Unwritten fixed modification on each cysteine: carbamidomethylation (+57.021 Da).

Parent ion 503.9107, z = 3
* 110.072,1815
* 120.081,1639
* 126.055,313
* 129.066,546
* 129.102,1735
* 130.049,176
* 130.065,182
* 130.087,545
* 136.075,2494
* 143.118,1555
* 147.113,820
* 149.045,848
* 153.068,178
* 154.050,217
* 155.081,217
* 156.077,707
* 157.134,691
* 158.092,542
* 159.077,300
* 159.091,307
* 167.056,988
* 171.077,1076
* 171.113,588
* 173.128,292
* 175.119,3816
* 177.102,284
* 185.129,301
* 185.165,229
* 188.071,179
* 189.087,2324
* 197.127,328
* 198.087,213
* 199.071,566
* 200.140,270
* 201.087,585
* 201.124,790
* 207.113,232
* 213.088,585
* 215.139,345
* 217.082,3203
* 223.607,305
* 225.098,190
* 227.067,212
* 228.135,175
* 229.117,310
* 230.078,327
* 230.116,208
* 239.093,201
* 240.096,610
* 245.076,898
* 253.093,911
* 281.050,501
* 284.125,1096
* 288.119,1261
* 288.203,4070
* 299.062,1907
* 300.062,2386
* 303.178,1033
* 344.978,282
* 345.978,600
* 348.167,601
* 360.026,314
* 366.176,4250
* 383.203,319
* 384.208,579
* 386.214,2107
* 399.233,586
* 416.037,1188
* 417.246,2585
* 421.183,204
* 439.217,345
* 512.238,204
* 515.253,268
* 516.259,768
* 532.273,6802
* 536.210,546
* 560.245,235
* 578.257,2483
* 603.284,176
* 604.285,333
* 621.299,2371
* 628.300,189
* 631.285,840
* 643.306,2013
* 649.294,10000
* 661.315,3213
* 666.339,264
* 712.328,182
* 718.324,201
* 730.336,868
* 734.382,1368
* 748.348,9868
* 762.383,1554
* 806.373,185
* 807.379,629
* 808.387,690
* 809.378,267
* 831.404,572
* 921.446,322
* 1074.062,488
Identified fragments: y1 +R at 175.119, y2 +L at 288.203, y3 +E at 417.246, y4 +D at 532.273, y5 +E at 661.315, y6 +S at 748.348, b2 +ID at 229.117, b3 +H at 366.176, b5 +PD at 578.257, b6 +A at 649.294, b7 +I at 762.383, y1-NH3 at 158.092, y3-H2O at 399.233, y5-H2O at 643.306, y6-H2O at 730.336, b3-H2O at 348.167, b5-H2O at 560.245, b6-H2O at 631.285, b8-H2O at 831.404, a2 at 201.124, a6 at 621.299, a7 at 734.382, AI-CO internal at 157.134, AI internal at 185.129, SE-CO internal at 189.087, SE-H2O internal at 199.071, PD internal at 213.088, SE internal at 217.082, DH-CO internal at 225.098, ED-H2O internal at 227.067, ED internal at 245.076, DH internal at 253.093, PDA internal at 284.125, HPDA internal at 421.183, immonium H at 110.072
Proposed peptide: IDHPDAISEDELR (99%)
Chemical formula: C63H100N18O25 | Calculated mass: 1508.7107 Da | Precursor error: -0.3 ppm | Share of listed intensity explained: 65% | Cleavages seen: 10 of 12 | Protein match: Small COPII coat GTPase SAR1 (BJF96_g3342, A0A2J8C9B0) | Neutral mass: 1508.710 Da

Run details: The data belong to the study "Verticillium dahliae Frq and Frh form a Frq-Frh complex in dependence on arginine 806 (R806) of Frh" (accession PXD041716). The analysed material came from Verticillium dahliae JR2. Experimental condition: strain: JR2; material: mycelium; medium: simulated xylem medium; time: 2 days; extract: GFP pull-down eluate. Enzymatic digestion was performed using trypsin. MS/MS acquired on Q Exactive HF. Fragment peaks have been charge-reduced to 1+ wherever their charge could be determined.